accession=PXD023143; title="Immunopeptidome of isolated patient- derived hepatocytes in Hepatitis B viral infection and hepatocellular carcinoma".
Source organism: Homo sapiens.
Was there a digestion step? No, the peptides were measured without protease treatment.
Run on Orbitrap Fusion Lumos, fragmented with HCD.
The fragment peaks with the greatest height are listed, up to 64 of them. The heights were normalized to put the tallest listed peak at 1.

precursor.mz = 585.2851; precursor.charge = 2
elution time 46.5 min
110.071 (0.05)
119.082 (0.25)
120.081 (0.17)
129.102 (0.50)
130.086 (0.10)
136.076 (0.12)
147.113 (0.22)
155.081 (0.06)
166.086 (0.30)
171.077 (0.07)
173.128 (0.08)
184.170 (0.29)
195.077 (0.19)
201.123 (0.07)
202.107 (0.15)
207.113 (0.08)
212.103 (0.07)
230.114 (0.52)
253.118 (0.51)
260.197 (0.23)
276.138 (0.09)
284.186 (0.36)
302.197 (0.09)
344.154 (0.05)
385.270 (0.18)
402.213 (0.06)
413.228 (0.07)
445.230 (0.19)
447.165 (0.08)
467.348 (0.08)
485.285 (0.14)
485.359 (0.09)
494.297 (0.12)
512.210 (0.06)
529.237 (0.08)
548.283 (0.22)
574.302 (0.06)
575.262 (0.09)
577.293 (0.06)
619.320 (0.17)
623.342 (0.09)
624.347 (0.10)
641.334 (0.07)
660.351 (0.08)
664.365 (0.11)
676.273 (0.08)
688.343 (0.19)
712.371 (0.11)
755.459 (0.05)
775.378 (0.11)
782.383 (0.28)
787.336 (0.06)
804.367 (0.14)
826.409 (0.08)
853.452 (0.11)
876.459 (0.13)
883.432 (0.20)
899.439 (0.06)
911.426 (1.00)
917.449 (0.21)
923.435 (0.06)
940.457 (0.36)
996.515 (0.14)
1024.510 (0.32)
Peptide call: TQNNAM[Oxidation]KISF (confident)
PTMs: oxidation on M6 | Theoretical neutral mass: 1168.5547 Da | Precursor error: +0.8 ppm | Matched intensity: 33% | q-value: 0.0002 | Observed mass: 1168.556 Da | Residues the ladder does not order: T1-Q2
Annotation: b2 at 230.114, y2 at 253.118, y8 at 940.457, y1 at 166.086, b8 at 917.449, F immonium at 120.081, b7 at 804.367, y8-64 at 876.459, y4 at 494.297, y6 at 712.371, b8-64 at 853.452, b5 at 529.237, y7 at 826.409, b6 at 676.273, NNAM[Oxidation] internal at 447.165, y5 at 641.334, b2-18 at 212.103, b8-18 at 899.439, b5-17 at 512.210, b7-17 at 787.336, y8-17 at 923.435, b3 at 344.154